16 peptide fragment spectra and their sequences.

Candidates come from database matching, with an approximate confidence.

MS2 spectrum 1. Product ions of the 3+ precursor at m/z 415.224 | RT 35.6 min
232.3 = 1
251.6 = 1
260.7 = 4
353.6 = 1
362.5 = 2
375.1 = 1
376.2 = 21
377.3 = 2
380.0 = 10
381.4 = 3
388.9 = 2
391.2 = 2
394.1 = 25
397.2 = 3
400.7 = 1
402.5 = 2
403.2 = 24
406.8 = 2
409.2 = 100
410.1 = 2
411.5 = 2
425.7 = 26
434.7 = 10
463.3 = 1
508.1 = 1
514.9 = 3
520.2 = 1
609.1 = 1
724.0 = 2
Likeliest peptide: [+229.1629]-YDTDGSK[+229.1629] - 0.98
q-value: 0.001 | Observed mass: 1242.650 Da
Matched peaks: 409.2 (precursor-H2O^3), 425.7 (b6-H2O^2), 376.2 (y1), 434.7 (b6^2), 260.7 (y3^2), 391.2 (b5^2), 377.3 (y1+i)

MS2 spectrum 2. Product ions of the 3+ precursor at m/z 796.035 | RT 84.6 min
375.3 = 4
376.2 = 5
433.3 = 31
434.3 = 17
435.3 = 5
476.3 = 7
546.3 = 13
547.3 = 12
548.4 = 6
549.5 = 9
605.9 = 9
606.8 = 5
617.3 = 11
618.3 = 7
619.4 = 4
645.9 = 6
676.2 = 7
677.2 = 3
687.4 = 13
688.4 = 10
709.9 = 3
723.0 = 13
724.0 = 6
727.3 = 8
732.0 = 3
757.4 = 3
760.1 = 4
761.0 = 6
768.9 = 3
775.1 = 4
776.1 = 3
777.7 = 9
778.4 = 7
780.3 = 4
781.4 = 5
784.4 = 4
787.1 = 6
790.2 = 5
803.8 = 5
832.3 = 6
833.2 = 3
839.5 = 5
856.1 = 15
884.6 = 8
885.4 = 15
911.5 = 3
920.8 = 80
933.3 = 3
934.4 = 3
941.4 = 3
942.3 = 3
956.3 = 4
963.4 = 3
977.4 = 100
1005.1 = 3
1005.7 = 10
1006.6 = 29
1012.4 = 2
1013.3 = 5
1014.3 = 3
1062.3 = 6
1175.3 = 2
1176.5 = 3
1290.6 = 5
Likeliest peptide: [+229.1629]-MEQELGDEEYTGVEATEAR - 0.90
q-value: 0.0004 | Observed mass: 2385.083 Da
Matched peaks: 920.8 (b14^2), 1006.6 (b16^2), 856.1 (b13^2), 777.7 (b11^2), 727.3 (b10^2), 676.2 (y6), 476.3 (y4), 645.9 (b9^2), 1290.6 (b9), 375.3 (y3), 677.2 (y6+i), 933.3 (y9), 757.4 (y7-H2O)

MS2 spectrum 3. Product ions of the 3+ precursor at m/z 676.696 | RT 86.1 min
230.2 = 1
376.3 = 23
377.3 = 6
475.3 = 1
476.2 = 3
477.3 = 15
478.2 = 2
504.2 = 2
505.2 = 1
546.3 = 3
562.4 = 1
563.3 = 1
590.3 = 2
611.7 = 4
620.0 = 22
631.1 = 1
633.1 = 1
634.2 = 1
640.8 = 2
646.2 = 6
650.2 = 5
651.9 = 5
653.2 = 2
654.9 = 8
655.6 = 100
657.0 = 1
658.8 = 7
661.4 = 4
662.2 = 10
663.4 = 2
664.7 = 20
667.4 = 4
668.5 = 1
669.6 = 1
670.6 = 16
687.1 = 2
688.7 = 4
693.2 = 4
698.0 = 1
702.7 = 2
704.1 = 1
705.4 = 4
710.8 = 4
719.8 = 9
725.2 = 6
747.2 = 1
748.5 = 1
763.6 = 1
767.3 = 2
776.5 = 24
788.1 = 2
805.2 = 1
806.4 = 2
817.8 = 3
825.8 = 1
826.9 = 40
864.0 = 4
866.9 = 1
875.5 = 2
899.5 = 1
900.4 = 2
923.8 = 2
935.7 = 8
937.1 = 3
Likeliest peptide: [+229.1629]-GFAELQTDMTDLTK[+229.1629] - 0.90
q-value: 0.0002 | Observed mass: 2027.066 Da
Matched peaks: 826.9 (b13^2), 776.5 (b12^2), 376.3 (y1), 670.6 (precursor-H2O^3), 477.3 (y2), 662.2 (b10^2), 719.8 (b11^2), 377.3 (y1+i), 705.4 (y4), 546.3 (b8^2), 590.3 (y3), 875.5 (b6), 478.2 (y2+i)

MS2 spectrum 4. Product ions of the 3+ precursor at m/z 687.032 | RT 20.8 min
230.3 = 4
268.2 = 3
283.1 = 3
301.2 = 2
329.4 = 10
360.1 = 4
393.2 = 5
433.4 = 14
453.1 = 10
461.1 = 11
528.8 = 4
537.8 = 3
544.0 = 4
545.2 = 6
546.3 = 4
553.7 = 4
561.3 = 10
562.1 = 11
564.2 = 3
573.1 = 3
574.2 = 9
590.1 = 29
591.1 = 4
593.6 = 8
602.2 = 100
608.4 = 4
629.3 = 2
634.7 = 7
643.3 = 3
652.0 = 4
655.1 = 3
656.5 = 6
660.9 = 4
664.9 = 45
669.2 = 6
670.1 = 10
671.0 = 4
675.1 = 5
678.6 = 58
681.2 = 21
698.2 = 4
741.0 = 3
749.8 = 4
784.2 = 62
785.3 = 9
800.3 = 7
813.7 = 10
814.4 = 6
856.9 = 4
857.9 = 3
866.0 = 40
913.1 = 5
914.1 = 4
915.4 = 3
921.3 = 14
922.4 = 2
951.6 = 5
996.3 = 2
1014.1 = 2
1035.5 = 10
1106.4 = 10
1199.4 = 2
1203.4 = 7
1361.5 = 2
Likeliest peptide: [+229.1629]-VPSSGSTQTAESHQGK[+229.1629] - 0.90
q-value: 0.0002 | Observed mass: 2058.074 Da
Matched peaks: 866.0 (y15^2), 433.4 (y2), 561.3 (y3), 813.7 (b14^2), 329.4 (b1 or b5^2), 393.2 (y5^2), 528.8 (b9-H2O^2), 544.0 (y8^2), 749.8 (b13^2), 537.8 (b9^2), 301.2 (a1)

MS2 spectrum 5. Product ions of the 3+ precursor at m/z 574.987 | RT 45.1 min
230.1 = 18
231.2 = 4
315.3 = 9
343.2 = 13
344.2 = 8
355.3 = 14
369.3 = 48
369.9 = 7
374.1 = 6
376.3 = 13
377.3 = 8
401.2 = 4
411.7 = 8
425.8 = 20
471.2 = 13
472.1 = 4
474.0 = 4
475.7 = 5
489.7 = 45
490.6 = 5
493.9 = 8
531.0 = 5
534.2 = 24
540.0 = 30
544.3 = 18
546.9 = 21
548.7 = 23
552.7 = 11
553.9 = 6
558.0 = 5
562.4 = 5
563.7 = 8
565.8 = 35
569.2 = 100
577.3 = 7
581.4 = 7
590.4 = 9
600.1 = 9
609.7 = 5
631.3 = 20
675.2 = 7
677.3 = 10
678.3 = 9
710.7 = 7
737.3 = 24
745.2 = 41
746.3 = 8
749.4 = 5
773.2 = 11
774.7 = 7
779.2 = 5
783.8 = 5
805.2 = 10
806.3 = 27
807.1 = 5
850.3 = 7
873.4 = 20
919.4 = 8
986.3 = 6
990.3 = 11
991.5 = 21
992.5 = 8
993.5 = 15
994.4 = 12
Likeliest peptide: [+229.1629]-IQEHLQNSGLAQR - 0.99
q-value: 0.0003 | Observed mass: 1721.939 Da
Matched peaks: 569.2 (precursor-H2O^3), 369.3 (b4^2), 489.7 (b6^2), 745.2 (y7), 737.3 (b4), 546.9 (b7^2), 631.3 (y6), 873.4 (y8), 425.8 (b5^2), 544.3 (y5), 471.2 (b2), 343.2 (b1), 590.4 (b8^2), 493.9 (y9^2), 746.3 (y7+i), 710.7 (b11^2), 850.3 (b5), 675.2 (b10^2), 374.1 (y3), 562.4 (y10^2), 472.1 (b2+i)

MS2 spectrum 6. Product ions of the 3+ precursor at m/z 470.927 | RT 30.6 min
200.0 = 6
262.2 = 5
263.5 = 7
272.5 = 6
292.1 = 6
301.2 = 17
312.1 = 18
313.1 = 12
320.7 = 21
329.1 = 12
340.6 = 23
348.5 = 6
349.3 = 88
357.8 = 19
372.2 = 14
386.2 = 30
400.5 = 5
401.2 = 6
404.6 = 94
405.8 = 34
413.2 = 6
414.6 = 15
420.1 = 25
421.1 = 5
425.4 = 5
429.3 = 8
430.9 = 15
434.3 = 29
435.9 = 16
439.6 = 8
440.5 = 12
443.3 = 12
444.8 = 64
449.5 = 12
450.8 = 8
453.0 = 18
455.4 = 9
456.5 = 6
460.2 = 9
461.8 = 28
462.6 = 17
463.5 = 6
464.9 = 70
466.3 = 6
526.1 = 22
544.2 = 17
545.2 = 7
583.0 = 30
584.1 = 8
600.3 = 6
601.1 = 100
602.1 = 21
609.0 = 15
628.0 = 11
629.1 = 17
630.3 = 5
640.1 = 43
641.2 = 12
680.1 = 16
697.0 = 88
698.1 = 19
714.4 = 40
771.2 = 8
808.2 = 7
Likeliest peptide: [+229.1629]-EELLGPS[+79.9663]K[+229.1629] - 0.95
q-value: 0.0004 | Observed mass: 1409.759 Da
Matched peaks: 601.1 (b3), 349.3 (y4^2), 697.0 (y4), 464.9 (precursor-H2O^3), 640.1 (y3), 714.4 (b4), 386.2 (b5^2), 526.1 (y2-NH3), 320.7 (y3^2), 602.1 (b3+i), 357.8 (b4^2), 698.1 (y4+i), 641.2 (y3+i), 460.2 (a2), 771.2 (b5), 413.2 (y6-H3PO4^2)

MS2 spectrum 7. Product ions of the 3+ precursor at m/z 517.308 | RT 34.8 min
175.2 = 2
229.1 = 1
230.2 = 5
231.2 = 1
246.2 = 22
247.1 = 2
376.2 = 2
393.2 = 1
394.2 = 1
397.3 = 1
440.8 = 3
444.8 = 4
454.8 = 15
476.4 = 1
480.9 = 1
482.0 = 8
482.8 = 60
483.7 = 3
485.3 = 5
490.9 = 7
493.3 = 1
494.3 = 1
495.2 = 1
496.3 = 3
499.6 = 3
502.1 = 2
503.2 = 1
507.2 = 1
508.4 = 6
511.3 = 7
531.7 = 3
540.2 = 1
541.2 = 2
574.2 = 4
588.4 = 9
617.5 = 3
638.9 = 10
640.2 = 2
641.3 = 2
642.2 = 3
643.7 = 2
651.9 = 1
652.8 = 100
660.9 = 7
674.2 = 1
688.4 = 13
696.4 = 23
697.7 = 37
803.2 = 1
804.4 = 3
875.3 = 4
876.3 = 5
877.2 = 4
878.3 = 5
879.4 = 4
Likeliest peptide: [+229.1629]-SSFK[+229.1629]PGLEAR - 0.99
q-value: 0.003 | Observed mass: 1548.902 Da
Matched peaks: 652.8 (b8^2), 246.2 (y2), 454.8 (b4^2), 688.4 (b9^2), 588.4 (b7^2), 617.5 (y9^2), 175.2 (y1), 376.2 (a2)

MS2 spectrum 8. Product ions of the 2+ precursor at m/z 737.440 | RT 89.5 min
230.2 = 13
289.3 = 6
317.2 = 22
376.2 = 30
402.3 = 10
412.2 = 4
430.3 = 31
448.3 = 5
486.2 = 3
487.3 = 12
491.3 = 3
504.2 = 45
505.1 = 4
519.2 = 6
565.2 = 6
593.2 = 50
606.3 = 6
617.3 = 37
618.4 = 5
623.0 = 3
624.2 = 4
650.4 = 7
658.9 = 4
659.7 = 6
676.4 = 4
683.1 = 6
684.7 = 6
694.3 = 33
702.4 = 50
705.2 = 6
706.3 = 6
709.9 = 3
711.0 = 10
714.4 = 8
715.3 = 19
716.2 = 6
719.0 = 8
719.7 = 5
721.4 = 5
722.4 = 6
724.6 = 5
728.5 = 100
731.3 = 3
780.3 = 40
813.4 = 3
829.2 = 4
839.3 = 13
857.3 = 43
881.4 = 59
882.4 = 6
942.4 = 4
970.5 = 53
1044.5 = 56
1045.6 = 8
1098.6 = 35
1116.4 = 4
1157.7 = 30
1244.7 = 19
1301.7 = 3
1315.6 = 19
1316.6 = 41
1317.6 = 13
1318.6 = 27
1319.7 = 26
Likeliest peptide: [+229.1629]-SLYTYIQK[+229.1629] - 0.99
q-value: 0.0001 | Observed mass: 1472.865 Da
Matched peaks: 728.5 (precursor-H2O^2), 881.4 (y5), 1044.5 (y6), 970.5 (b6), 593.2 (b3), 504.2 (y2), 857.3 (b5), 780.3 (y4), 617.3 (y3), 1098.6 (b7), 694.3 (b4), 430.3 (b2), 376.2 (y1), 1157.7 (y7), 317.2 (b1), 839.3 (b5-H2O), 487.3 (y2-NH3), 402.3 (a2), 1045.6 (y6+i), 882.4 (y5+i), 565.2 (a3), 618.4 (y3+i), 412.2 (b2-H2O), 505.1 (y2+i), 676.4 (b4-H2O), 486.2 (y2-H2O)

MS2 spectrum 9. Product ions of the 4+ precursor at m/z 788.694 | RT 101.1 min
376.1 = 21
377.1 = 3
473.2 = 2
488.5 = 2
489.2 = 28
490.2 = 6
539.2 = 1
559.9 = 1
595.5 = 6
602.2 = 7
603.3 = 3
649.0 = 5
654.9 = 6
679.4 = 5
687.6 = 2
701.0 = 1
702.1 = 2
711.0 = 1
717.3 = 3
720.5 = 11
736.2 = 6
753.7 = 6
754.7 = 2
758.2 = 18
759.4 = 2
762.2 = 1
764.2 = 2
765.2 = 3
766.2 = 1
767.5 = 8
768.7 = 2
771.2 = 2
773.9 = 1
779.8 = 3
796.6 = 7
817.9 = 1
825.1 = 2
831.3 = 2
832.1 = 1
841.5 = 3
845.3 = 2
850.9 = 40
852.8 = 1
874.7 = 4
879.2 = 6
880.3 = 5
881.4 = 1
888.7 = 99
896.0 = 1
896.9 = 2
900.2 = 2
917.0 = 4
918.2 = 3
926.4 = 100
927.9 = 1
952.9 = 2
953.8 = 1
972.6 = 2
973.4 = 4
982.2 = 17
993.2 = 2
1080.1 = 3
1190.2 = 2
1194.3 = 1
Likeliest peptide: [+229.1629]-LALQHGDGHVVDYLSQPVIDYILK[+229.1629] - 0.99
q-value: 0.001 | Observed mass: 3150.747 Da
Matched peaks: 926.4 (b23^3), 888.7 (b22^3), 850.9 (b21^3), 489.2 (y2), 376.1 (y1), 758.2 (b19^3), 982.2 (b16^2), 720.5 (b18^3), 602.2 (y3), 736.2 (b12^2), 490.2 (y2+i), 1080.1 (b18^2), 603.3 (y3+i), 377.1 (y1+i), 765.2 (y4), 831.3 (b6-H2O), 766.2 (y4+i)

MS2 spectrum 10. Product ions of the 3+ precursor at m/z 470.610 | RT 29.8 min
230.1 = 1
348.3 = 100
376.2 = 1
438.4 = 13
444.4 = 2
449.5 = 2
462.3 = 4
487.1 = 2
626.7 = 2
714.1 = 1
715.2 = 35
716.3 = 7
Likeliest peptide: [+229.1629]-GAELDYRK[+229.1629] - 0.90
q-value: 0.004 | Observed mass: 1408.808 Da
Matched peaks: 348.3 (y3^2), 715.2 (b5), 716.3 (b5+i), 462.3 (y5^2), 487.1 (b3)

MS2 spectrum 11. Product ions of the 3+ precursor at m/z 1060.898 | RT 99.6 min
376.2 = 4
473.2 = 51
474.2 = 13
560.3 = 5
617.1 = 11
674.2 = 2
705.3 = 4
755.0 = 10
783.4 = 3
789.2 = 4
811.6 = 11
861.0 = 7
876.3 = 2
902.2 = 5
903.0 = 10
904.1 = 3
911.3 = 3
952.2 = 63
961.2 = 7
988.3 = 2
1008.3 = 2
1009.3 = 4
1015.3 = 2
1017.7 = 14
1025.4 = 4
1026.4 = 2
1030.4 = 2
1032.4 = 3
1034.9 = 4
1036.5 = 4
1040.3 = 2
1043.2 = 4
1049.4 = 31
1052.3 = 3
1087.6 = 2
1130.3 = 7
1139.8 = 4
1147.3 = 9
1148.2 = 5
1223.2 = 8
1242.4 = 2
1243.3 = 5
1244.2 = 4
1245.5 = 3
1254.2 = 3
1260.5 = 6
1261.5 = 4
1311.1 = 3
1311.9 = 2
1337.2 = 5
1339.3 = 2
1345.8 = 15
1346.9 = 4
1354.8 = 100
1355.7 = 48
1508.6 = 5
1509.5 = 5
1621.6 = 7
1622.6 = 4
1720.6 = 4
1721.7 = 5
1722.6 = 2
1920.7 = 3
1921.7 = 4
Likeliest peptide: [+229.1629]-DNGTPPLQSQAAVIVTVLDENDNSPK[+229.1629] - 0.99
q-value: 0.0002 | Observed mass: 3179.672 Da
Matched peaks: 1354.8 (b24^2), 952.2 (b17-H2O^2), 473.2 (y2), 1345.8 (b24-H2O^2), 1017.7 (b18^2), 474.2 (y2+i), 811.6 (b14^2), 617.1 (b4), 903.0 (y6 or b16-NH3^2), 755.0 (b13^2), 1147.3 (y8), 861.0 (b15^2), 1621.6 (b14), 1260.5 (y9), 1508.6 (b13), 560.3 (y3), 1509.5 (b13+i), 1148.2 (y8+i), 1622.6 (b14+i), 376.2 (y1), 789.2 (y5), 1261.5 (y9+i), 1720.6 (b15), 1921.7 (b17+i), 1032.4 (y7), 1311.1 (b23^2), 911.3 (b16^2), 1254.2 (b22^2), 1920.7 (b17), 1052.3 (b8), 674.2 (y4), 1242.4 (y9-H2O), 1015.3 (y7-NH3)

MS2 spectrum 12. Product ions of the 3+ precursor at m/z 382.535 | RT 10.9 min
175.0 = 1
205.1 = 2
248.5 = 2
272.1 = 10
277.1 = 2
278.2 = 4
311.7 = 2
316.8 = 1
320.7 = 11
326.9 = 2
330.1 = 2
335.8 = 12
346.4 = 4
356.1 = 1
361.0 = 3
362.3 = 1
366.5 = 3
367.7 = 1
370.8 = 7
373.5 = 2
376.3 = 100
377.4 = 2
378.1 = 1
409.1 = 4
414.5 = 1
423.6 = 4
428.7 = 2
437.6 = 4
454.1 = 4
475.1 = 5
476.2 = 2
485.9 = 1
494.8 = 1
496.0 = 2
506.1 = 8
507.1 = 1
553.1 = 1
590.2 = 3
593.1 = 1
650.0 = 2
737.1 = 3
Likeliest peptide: [+229.1629]-FESGSHPR - 0.99
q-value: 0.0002 | Observed mass: 1144.583 Da
Matched peaks: 376.3 (precursor-H2O^3), 320.7 (y6^2), 272.1 (y2), 506.1 (b2), 437.6 (b6^2), 409.1 (y3), 737.1 (b5), 205.1 (y3^2), 428.7 (b6-H2O^2), 496.0 (y4), 650.0 (b4), 507.1 (b2+i)

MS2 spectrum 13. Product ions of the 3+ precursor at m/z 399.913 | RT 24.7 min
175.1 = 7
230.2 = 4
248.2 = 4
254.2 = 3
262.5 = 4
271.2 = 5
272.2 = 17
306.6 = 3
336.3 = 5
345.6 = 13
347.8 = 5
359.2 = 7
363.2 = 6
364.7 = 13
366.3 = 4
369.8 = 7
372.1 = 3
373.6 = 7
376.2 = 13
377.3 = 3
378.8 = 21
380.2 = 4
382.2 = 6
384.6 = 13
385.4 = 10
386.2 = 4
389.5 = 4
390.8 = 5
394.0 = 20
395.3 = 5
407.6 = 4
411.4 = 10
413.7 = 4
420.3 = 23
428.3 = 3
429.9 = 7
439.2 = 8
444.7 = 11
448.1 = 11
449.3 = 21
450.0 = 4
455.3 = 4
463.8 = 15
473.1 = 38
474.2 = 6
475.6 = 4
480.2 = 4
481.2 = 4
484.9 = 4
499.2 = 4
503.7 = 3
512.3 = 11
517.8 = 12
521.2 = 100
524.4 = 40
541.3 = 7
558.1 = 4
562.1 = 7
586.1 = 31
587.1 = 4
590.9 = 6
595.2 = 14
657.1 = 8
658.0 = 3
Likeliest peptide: [+229.1629]-ENLALRPR - 0.99
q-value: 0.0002 | Observed mass: 1196.717 Da
Matched peaks: 473.1 (b2), 586.1 (b3), 420.3 (y7^2), 394.0 (precursor-H2O^3), 272.2 (y2), 463.8 (b6^2), 595.2 (y5-NH3), 512.3 (b7^2), 359.2 (b1), 541.3 (y4), 175.1 (y1), 474.2 (b2+i), 587.1 (b3+i), 428.3 (y3)

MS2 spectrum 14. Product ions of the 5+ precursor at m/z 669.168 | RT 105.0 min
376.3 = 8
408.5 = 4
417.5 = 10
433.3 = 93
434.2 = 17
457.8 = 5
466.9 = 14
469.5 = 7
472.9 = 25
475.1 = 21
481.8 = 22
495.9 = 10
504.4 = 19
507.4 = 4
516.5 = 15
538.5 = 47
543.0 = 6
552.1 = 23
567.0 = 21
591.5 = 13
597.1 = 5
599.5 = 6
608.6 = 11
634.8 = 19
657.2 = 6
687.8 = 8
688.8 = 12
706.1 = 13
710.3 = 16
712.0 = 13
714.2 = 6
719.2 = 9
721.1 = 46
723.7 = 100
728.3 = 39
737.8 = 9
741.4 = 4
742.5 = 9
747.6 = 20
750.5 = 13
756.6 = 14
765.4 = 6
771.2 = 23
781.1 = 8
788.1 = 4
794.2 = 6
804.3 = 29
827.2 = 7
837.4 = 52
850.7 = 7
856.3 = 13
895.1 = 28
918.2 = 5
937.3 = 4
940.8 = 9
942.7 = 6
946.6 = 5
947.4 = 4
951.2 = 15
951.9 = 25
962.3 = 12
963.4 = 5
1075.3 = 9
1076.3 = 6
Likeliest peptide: [+229.1629]-LQDAFSAIGQNADLDLPQIAVVGGQSAGK[+229.1629] - 0.99
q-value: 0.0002 | Observed mass: 3340.804 Da
Matched peaks: 433.3 (y2), 837.4 (b14^2), 538.5 (b8^2), 721.1 (y13^2), 804.3 (b5), 895.1 (b15^2), 552.1 (y10^2), 504.4 (y3), 434.2 (y2+i), 516.5 (y9^2), 466.9 (y8^2), 591.5 (y4), 608.6 (y11^2), 417.5 (y7^2), 719.2 (y5), 376.3 (y1), 657.2 (b4)

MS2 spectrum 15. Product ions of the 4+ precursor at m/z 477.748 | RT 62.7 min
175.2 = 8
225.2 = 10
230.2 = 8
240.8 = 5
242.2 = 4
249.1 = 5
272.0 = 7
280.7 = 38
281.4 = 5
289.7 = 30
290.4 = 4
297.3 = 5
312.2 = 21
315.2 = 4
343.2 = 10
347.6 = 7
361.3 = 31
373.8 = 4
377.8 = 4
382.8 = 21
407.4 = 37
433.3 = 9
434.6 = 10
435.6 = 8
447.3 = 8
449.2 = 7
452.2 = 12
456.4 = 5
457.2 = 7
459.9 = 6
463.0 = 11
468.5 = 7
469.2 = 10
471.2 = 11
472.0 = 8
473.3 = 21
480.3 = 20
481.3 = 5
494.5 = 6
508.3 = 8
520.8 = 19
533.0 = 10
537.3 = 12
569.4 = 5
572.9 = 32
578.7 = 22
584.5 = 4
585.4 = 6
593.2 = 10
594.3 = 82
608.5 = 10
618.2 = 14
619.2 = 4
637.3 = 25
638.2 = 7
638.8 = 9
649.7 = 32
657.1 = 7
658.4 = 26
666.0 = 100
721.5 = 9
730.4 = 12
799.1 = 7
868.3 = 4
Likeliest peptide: [+229.1629]-LHIQFFEADEHHR - 0.99
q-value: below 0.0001 | Observed mass: 1906.963 Da
Matched peaks: 666.0 (b9^2), 594.3 (y9^2), 572.9 (b7^2), 361.3 (b4^2), 289.7 (y4^2), 658.4 (y10^2), 382.8 (y6^2), 473.3 (precursor-H2O^4), 312.2 (y2), 480.3 (b2), 520.8 (y8^2), 452.2 (a2), 730.4 (b10^2), 225.2 (y3^2), 343.2 (b1), 608.5 (b8^2), 593.2 (b3), 721.5 (b4), 447.3 (y7^2), 175.2 (y1), 508.3 (b6^2), 449.2 (y3), 799.1 (b11^2), 240.8 (b2^2), 297.3 (b3^2), 481.3 (b2+i), 315.2 (a1)

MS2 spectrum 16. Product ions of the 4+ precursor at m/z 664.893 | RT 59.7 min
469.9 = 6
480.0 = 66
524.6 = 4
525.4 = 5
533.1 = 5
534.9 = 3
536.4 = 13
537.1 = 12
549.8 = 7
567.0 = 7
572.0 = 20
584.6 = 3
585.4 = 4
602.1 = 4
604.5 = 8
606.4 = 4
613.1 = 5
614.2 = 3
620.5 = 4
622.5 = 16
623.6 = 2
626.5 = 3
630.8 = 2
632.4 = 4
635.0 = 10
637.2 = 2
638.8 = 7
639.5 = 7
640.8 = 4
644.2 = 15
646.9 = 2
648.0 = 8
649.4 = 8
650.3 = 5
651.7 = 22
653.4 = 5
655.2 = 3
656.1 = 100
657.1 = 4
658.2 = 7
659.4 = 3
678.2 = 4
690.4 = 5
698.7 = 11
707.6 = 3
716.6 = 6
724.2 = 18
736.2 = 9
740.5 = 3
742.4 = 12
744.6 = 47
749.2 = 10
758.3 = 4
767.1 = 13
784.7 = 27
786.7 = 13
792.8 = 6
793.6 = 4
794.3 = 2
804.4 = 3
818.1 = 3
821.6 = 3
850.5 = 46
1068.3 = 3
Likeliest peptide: [+229.1629]-LLNGPDVETGTSTAIPQK[+229.1629]K[+229.1629] - 0.90
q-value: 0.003 | Observed mass: 2655.543 Da
Matched peaks: 480.0 (y4^2), 744.6 (y10^2), 572.0 (y6^2), 724.2 (b5), 622.5 (y7^2), 536.4 (y5^2), 786.7 (y11-H2O^2), 749.2 (b13-H2O^2)

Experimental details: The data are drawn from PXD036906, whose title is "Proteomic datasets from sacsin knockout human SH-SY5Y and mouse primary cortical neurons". Sample: Mus musculus. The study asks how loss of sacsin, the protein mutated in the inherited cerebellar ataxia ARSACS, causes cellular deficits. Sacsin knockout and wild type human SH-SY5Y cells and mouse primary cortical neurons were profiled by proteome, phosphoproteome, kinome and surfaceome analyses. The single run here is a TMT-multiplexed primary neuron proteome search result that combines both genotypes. Enzymatic digestion was performed using trypsin. Fragment ions were generated by CID. MS2 resolution: low (0.5 m/z tolerance).